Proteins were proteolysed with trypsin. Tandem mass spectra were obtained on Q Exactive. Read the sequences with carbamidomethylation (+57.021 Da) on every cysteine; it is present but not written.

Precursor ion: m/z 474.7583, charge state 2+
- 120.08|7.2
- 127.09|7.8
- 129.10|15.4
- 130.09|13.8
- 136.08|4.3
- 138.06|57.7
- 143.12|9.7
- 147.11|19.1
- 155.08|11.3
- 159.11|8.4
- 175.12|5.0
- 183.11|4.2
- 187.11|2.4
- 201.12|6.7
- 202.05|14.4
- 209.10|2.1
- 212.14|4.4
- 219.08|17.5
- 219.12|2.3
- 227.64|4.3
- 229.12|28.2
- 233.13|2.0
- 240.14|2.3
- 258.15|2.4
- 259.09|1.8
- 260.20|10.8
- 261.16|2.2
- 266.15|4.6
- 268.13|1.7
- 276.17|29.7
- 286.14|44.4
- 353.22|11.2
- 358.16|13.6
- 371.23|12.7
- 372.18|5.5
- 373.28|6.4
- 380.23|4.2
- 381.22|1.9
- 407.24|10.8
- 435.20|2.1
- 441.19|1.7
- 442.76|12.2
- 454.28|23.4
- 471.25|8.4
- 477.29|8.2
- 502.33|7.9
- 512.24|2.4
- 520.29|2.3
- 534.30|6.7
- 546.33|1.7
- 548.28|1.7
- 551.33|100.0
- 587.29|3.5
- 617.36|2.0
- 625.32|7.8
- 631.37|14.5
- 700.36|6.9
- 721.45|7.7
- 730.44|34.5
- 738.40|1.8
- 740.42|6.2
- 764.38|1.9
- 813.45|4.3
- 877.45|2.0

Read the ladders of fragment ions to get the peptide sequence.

The neutral mass calculated from the precursor m/z 474.7583 and charge 2+ is 947.502 Da.

y series, C-terminal end first, starting from the mass of water plus a proton (19.018):
y1 147.11: +128.09 = K
y2 260.20: +113.09 = L/I
y3 373.28: +113.08 = L/I
y4 502.33: +129.05 = E
y5 631.37: +129.04 = E
y6 730.44: +99.07 = V
From the end of the y ladder to the whole peptide (MH+): 218.07 = perhaps A + M(+15.99), or M + S (order unknown)

Reading, N- to C-terminus: <gap 218.07>VEELLK (unresolved stretches are given as masses). L is written for L/I.

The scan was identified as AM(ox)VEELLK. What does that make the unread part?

218.07: AM(ox), 218.073 by calculation
The peptide's calculated mass is 947.500 Da.

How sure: secure
Ion assignments:
mz,ion
129.10,y1-H2O+
130.09,y1-NH3+
147.11,y1+
155.08,b2-CH4SO+
219.08,b2+
260.20,y2+
373.28,y3+
442.76,precursor-CH4SO++
502.33,y4+
512.24,b5-CH4SO+
625.32,b6-CH4SO+
631.37,y5+
730.44,y6+